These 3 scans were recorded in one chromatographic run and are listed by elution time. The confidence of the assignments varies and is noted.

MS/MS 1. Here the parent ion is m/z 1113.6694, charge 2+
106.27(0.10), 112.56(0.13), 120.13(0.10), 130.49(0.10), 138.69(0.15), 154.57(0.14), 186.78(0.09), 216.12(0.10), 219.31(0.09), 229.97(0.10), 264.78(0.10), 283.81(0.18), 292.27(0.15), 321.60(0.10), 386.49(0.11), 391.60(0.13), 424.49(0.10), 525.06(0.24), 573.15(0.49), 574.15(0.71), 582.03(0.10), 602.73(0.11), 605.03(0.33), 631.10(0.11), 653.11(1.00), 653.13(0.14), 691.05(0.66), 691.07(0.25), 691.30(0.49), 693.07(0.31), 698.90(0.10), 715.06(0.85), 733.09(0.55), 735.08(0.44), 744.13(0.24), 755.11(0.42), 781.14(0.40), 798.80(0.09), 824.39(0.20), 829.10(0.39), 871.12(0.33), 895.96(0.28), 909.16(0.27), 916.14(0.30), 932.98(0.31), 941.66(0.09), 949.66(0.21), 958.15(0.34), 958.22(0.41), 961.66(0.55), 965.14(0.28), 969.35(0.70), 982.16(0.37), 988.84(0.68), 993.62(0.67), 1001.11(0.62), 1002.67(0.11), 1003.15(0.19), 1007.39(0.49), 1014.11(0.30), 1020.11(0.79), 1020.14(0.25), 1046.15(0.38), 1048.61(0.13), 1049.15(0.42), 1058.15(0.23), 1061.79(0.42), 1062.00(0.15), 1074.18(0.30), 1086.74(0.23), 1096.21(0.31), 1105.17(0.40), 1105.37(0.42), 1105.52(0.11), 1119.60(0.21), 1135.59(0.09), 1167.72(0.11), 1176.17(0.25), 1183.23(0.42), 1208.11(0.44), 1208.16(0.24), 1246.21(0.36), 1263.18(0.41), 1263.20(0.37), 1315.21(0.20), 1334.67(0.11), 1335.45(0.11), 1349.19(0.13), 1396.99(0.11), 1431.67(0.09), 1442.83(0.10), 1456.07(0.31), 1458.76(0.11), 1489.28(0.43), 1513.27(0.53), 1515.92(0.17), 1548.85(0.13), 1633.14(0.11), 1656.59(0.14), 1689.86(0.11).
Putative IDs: unassigned

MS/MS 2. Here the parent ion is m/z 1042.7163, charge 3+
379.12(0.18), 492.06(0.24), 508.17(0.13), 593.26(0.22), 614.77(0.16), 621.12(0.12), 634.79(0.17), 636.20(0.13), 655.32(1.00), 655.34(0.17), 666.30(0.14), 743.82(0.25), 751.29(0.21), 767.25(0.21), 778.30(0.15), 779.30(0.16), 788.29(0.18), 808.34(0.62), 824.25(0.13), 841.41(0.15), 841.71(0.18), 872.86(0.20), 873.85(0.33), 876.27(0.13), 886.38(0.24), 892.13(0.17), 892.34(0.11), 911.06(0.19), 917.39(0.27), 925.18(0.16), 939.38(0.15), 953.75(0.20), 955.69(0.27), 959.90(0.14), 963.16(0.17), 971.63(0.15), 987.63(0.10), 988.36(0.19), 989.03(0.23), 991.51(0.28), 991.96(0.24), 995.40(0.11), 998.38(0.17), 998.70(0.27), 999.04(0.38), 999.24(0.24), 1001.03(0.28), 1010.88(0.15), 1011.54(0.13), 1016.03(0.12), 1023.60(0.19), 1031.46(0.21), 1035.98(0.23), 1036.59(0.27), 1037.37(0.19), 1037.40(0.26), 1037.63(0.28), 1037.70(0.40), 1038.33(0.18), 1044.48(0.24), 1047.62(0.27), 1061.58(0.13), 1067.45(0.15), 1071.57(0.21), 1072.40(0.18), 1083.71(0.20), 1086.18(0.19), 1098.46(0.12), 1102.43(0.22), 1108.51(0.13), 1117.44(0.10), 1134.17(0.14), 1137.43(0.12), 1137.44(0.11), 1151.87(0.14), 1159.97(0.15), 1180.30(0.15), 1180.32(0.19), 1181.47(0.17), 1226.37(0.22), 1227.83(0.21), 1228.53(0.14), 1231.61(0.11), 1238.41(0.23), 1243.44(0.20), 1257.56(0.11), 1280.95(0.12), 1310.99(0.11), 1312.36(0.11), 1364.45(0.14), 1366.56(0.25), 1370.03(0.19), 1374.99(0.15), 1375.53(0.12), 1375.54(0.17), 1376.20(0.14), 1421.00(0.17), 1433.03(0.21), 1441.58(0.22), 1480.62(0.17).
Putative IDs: not identified

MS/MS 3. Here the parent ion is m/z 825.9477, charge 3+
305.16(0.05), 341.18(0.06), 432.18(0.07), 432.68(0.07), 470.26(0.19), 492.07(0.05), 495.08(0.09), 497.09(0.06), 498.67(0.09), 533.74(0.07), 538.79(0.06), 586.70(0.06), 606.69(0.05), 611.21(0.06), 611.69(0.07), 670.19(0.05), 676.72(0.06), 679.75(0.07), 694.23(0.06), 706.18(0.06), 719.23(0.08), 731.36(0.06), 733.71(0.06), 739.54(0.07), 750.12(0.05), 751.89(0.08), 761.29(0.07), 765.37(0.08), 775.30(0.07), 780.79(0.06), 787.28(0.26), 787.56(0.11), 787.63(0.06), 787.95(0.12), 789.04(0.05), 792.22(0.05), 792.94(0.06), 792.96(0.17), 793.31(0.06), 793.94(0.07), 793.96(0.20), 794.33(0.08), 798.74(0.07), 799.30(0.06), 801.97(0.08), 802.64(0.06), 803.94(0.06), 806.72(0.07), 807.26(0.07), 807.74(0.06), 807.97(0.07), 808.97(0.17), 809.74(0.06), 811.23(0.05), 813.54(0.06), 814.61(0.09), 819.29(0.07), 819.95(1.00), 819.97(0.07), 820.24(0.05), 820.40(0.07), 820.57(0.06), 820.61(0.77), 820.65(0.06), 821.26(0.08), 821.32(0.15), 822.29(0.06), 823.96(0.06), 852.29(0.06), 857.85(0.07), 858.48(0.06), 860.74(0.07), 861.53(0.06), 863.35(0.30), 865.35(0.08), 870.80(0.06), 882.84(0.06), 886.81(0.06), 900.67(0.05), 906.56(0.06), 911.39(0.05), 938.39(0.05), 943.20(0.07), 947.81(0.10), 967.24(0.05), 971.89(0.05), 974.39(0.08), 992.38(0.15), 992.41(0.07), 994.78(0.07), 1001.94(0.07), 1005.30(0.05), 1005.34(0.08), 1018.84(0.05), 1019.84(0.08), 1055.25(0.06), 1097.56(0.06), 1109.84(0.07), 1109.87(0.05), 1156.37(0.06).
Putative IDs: no peptide assigned

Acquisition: The sample was sourced from Homo sapiens. Conditions of this sample: strain: HEK293T; material: cell lysate; extract: TiO2 phosphopeptide enrichment. Protease for the digest: trypsin.